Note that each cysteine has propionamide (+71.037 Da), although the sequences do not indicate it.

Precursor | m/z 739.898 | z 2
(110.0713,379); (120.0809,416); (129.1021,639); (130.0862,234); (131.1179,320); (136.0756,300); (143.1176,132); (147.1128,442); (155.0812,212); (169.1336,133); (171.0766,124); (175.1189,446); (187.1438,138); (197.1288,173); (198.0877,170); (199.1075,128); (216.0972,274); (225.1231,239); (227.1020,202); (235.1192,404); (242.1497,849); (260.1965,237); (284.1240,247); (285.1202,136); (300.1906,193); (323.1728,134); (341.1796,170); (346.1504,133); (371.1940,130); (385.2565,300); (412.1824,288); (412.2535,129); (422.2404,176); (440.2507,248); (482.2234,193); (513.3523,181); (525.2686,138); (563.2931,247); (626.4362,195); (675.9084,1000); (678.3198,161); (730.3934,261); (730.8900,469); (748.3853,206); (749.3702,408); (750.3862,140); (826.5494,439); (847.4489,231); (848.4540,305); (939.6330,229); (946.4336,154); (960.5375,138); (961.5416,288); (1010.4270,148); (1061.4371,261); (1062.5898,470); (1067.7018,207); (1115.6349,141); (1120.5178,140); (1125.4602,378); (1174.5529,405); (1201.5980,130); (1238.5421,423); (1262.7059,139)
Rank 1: HPEIEASNLEVIK
Certainty: 0.90
Molecular formula: C65H107N17O22; Intensity explained: 19%; Bonds covered: 5 of 12; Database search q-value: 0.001; From protein: Plectin/eS10 N-terminal domain-containing protein (PANT1444_LOCUS13792, A0A7S0HMZ6); Residues: 32-44; Order taken from the database: H1-P2, I4-E10
Assignments:
129.1021: y1-H2O
730.8900: precursor-H2O++
147.1128: y1
235.1192: b2
110.0713: immonium H
260.1965: y2
130.0862: y1-NH3
1115.6349: y10
1120.5178: b10
346.1504: b3-H2O

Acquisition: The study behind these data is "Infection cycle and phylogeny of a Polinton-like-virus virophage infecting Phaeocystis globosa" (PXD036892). Viral lysates: SDS lysis, SDS-PAGE and in-gel trypsin digestion, 60 min gradient. Cells: SDS lysis, bead beating and sonication, S-Trap in-solution trypsin digestion, 120 min gradient. Nano-LC-MS/MS on Q Exactive Plus or HF, positive mode, data-dependent HCD. Recorded for this sample: method: Q Exactive HF. Protease: trypsin. Fragmentation type: HCD.